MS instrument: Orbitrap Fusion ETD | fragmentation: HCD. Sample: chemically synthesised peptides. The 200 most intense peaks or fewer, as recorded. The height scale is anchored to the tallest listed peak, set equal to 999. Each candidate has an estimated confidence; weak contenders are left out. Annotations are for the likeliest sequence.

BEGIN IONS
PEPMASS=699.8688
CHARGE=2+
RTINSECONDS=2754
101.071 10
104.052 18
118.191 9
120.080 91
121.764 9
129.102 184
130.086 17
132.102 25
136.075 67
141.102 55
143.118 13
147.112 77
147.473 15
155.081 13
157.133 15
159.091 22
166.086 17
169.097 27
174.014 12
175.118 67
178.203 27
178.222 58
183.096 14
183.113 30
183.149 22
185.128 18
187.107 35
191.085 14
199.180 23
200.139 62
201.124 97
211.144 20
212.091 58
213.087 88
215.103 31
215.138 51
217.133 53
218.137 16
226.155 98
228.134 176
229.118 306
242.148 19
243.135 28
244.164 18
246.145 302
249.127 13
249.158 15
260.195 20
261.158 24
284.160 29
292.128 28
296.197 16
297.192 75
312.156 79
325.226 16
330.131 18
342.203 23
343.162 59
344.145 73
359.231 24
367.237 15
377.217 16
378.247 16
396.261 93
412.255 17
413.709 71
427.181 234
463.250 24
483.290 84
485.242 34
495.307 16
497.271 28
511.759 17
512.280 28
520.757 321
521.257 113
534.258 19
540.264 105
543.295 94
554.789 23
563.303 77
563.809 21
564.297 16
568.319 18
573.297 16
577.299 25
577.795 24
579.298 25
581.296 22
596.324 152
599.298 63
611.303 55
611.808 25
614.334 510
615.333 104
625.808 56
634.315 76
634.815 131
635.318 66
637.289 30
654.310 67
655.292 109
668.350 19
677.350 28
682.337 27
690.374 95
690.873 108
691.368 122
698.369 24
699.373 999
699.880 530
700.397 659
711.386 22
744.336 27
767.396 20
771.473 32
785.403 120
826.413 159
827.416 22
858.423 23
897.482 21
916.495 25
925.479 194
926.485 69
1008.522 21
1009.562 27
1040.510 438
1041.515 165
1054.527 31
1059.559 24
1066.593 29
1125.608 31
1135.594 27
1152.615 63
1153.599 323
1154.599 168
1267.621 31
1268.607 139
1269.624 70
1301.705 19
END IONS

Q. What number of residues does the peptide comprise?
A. It contains 13 residues.

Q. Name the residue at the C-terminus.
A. Leucine or isoleucine, i.e. L/I.

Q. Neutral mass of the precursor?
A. Taking the proton mass 1.00728 off the m/z and then multiplying by 2 gives 1397.723 Da.

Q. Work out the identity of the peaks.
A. 132.102 y1; 246.145 y2; 359.231 y3; 785.403 y7; 169.097 b2; 297.192 b3; 396.261 b4; 483.290 b5; 614.334 b6; 711.386 b7; 826.413 b8; 413.709 b8(2+); 925.479 b9; 463.250 b9(2+); 1040.510 b10; 520.757 b10(2+); 1153.599 b11; 577.299 b11(2+); 1267.621 b12; 634.315 b12(2+); 228.134 y2-H2O; 229.118 y2-NH3; 342.203 y3-NH3; 767.396 y7-H2O; 378.247 b4-H2O; 596.324 b6-H2O; 511.759 b10-H2O(2+); 1135.594 b11-H2O; 625.808 b12-NH3(2+); 141.102 a2; 897.482 a9; 1125.608 a11; 187.107 VS internal; 213.087 PD internal; 215.103 DV internal; 226.155 PK internal; 312.156 PDV internal; 325.226 PKV internal; 330.131 DVD internal; 343.162 DLN internal; 412.255 PKVS internal; 427.181 PDVD internal; 540.264 PDVDL internal; 543.295 PKVSM internal; 654.310 PDVDLN internal; 104.052 imm M; 521.257 b10(2+)+i; 577.795 b11(2+)+i; 615.333 b6+i; 827.416 b8+i; 926.485 b9+i; 1041.515 b10+i; 1154.599 b11+i

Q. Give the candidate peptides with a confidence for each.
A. APKVSMPDVDLNL (almost certain)

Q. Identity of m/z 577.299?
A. m/z 577.299, ion b11(2+), the first 11 residues (APKVSMPDVDL), charge 2+.